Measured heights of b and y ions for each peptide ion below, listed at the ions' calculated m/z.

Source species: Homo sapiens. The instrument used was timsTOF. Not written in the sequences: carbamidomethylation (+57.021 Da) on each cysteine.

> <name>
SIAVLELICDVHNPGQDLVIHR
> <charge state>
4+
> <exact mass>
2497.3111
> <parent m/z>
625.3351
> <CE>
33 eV
m/z (Th)	Height	Ion
371.2289	646	b4
524.3303	949	y4
637.4144	706	y5
752.4413	999	y6
830.4047	434	y14²⁺
937.5214	545	y8
1008.0100	464	y17²⁺
1034.5741	555	y9

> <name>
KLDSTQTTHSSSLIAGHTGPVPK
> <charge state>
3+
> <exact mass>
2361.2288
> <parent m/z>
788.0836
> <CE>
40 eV
m/z (Th)	Height	Ion
357.2133	496	b3
593.7886	731	b11²⁺
637.3046	999	b12²⁺
693.8466	670	b13²⁺
735.4148	416	y7
744.4019	329	y15²⁺
750.3887	221	b14²⁺
774.3992	322	b7
785.9072	557	b15²⁺
792.4363	335	y8
863.4734	610	y9
875.4469	429	b8
882.9474	623	b17²⁺
960.0027	322	y19²⁺
976.5574	309	y10
1003.5187	449	y20²⁺
1012.5058	208	b9
1060.0426	490	b21²⁺
1061.0322	442	y21²⁺
1099.5378	342	b10
1108.5690	335	b22²⁺
1176.6736	309	y12
1350.7375	228	y14

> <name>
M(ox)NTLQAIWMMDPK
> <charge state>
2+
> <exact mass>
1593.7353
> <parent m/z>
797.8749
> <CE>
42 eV
m/z (Th)	Height	Ion
244.1656	510	y2
262.0856	484	b2
359.1925	336	y3
363.1333	459	b3
476.2173	280	b4
490.2330	336	y4
604.2759	127	b5
621.2735	357	y5
675.3130	387	b6
807.3528	999	y6
920.4368	245	y7
991.4740	673	y8
1105.5168	143	b9
1119.5326	392	y9
1232.6166	163	y10
1236.5574	199	b10
1333.6643	107	y11
1351.5844	290	b11

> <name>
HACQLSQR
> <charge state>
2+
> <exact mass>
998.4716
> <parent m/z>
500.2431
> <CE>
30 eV
m/z (Th)	Height	Ion
503.2936	819	y4
610.2766	291	b5
631.3522	736	y5
791.3829	985	y6
825.3672	777	b7
862.4200	999	y7

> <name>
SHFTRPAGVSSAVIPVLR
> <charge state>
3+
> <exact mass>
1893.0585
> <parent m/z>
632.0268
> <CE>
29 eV
m/z (Th)	Height	Ion
225.0982	468	b2
315.1613	173	b5²⁺
471.2926	269	y9²⁺
477.2512	359	b9²⁺
484.3242	999	y4
520.7672	698	b10²⁺
597.4083	570	y5
599.8018	563	b12²⁺
649.3360	563	b13²⁺
696.4767	320	y6
761.9568	941	y15²⁺
767.5138	596	y7
835.4910	295	y16²⁺
854.4268	70	b8
854.5458	493	y8
941.5778	704	y9
953.4952	199	b9
1297.6648	275	b13

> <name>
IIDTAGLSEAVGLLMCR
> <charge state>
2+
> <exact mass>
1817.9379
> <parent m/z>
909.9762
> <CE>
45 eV
m/z (Th)	Height	Ion
342.2024	999	b3
443.2500	759	b4
466.1901	259	y3
571.3086	601	b6
684.3926	102	b7
749.3797	749	y6
771.4247	166	b8
848.4481	379	y7
919.4852	453	y8
1135.5598	666	y10
1305.6654	342	y12
1376.7025	92	y13

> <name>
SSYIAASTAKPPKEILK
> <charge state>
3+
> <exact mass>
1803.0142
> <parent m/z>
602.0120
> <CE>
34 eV
m/z (Th)	Height	Ion
260.1969	688	y2
338.1347	500	b3
412.7657	420	y7²⁺
502.3235	507	y4
522.2559	275	b5
593.2930	565	b6
630.4185	427	y5
641.8901	507	y12²⁺
677.4086	999	y13²⁺
733.9507	500	y14²⁺
815.4824	789	y15²⁺
824.5240	833	y7
952.6190	391	y8
1023.6561	159	y9

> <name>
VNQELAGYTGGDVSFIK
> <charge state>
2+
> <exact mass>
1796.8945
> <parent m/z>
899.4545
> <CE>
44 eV
m/z (Th)	Height	Ion
471.2198	250	b4
584.3038	609	b5
593.3657	659	y5
765.4141	999	y7
822.4356	579	y8
923.4833	659	y9
1086.5466	200	y10
1143.5681	360	y11
1214.6052	450	y12
1304.6117	430	b13

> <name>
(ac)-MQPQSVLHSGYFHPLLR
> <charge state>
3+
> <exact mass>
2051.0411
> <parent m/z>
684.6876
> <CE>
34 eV
m/z (Th)	Height	Ion
302.1169	332	b2
391.7372	252	y6²⁺
399.1697	83	b3
498.3398	472	y4
545.2957	236	y9²⁺
613.8251	252	y10²⁺
614.2603	156	b5
635.3987	329	y5
670.3671	150	y11²⁺
719.9013	134	y12²⁺
763.4174	195	y13²⁺
777.8616	306	b13²⁺
782.4672	166	y6
827.4467	405	y14²⁺
875.9730	999	y15²⁺
940.0023	214	y16²⁺
945.5305	144	y7
1002.5519	35	y8
1089.5840	96	y9
1226.6429	150	y10
1339.7269	144	y11
1525.8274	156	y13

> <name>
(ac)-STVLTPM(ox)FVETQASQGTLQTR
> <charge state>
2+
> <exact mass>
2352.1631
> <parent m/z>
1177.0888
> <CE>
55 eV
m/z (Th)	Height	Ion
404.2252	874	y3
517.3093	614	y4
675.3784	114	y6
890.4690	999	y8
961.5062	500	y9
1089.5647	198	y10
1163.5653	728	b10
1319.6550	458	y12

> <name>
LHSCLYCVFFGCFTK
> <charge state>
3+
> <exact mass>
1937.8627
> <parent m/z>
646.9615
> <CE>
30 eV
m/z (Th)	Height	Ion
395.2289	574	y3
467.6991	755	b7²⁺
498.2129	627	b4
583.2621	627	y9²⁺
611.2970	584	b5
612.2810	819	y5
759.3494	999	y6
774.3604	797	b6
906.4178	776	y7
934.3910	563	b7
1005.4863	531	y8
1033.4594	670	b8

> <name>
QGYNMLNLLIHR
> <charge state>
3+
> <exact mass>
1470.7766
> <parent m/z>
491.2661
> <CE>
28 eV
m/z (Th)	Height	Ion
312.1779	296	y2
349.1506	423	b3
383.2401	85	y6²⁺
425.2619	898	y3
463.1936	440	b4
505.3024	898	y8²⁺
538.3460	999	y4
594.2341	457	b5
651.4301	737	y5
765.4730	863	y6
821.3610	517	b7
878.5571	364	y7
934.4451	372	b8
1123.6405	567	y9

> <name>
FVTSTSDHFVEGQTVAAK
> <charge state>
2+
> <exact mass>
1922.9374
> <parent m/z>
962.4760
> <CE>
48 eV
m/z (Th)	Height	Ion
218.1499	85	y2
289.1870	999	y3
348.1918	804	b3
388.2554	423	y4
435.2238	390	b4
489.3031	652	y5
617.3617	381	y6
674.3832	677	y7
738.3304	432	b7
803.4258	965	y8
875.3893	169	b8
902.4942	838	y9
1022.4578	483	b9
1049.5626	508	y10
1121.5262	618	b10
1186.6215	669	y11
1250.5688	296	b11
1301.6484	635	y12

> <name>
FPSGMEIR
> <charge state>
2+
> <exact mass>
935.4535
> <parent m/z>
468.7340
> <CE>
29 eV
m/z (Th)	Height	Ion
245.1284	273	b2
288.2030	379	y2
332.1605	315	b3
605.3076	999	y5
649.2650	319	b6
762.3491	71	b7
789.3923	142	y7